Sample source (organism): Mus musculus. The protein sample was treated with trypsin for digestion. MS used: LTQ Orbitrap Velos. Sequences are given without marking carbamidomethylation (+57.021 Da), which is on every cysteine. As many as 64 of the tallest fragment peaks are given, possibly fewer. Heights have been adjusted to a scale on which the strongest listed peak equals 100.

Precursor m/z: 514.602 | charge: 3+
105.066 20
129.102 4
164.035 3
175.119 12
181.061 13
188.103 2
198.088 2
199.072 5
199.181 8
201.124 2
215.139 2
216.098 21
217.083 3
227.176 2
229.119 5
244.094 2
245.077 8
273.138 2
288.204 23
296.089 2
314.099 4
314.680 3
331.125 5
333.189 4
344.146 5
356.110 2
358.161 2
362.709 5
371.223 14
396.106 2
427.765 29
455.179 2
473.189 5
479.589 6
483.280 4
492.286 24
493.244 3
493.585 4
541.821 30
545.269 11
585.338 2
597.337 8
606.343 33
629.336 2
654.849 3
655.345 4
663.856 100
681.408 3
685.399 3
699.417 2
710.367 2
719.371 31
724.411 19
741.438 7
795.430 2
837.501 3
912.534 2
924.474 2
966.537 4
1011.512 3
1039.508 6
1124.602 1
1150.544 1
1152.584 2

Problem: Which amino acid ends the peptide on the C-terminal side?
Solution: R = arginine.

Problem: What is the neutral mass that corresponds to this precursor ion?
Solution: In daltons, 1540.784, from (m/z − 1.00728) × 3.

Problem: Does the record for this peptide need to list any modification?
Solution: None.

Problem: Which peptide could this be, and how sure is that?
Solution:
  SQDEVEIPARELR [almost certain, 99%]

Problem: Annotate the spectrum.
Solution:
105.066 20 ?
129.102 4 ?
164.035 3 ?
175.119 12 y1
181.061 13 ?
188.103 2 a2
198.088 2 b2-H2O
199.072 5 b2-NH3
199.181 8 ?
201.124 2 int EV-CO
215.139 2 ?
216.098 21 b2
217.083 3 int DE-CO
227.176 2 ?
229.119 5 int EV
244.094 2 int QD
245.077 8 int DE
273.138 2 ?
288.204 23 y2
296.089 2 ?
314.099 4 b3-NH3
314.680 3 ?
331.125 5 b3
333.189 4 ?
344.146 5 int DEV
356.110 2 ?
358.161 2 int EVE
362.709 5 y6-NH3++
371.223 14 y6++
396.106 2 ?
427.765 29 y7++
455.179 2 ?
473.189 5 int DEVE
479.589 6 ?
483.280 4 y8-H2O++
492.286 24 y8++
493.244 3 ?
493.585 4 ?
541.821 30 y9++
545.269 11 ?
585.338 2 ?
597.337 8 y10-H2O++
606.343 33 y10++
629.336 2 ?
654.849 3 y11-H2O++
655.345 4 y11-NH3++
663.856 100 y11++
681.408 3 ?
685.399 3 ?
699.417 2 ?
710.367 2 ?
719.371 31 y12-NH3++
724.411 19 y6-NH3
741.438 7 y6
795.430 2 ?
837.501 3 y7-NH3
912.534 2 ?
924.474 2 ?
966.537 4 y8-NH3
1011.512 3 ?
1039.508 6 ?
1124.602 1 ?
1150.544 1 ?
1152.584 2 ?

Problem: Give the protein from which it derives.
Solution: Collagen alpha-1(XII) chain (Col12a1, Q60847), residues 253 to 265.

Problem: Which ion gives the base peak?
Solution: The signal at m/z 663.856 corresponds to y11++, namely the last 11 residues (DEVEIPARELR), charge 2+.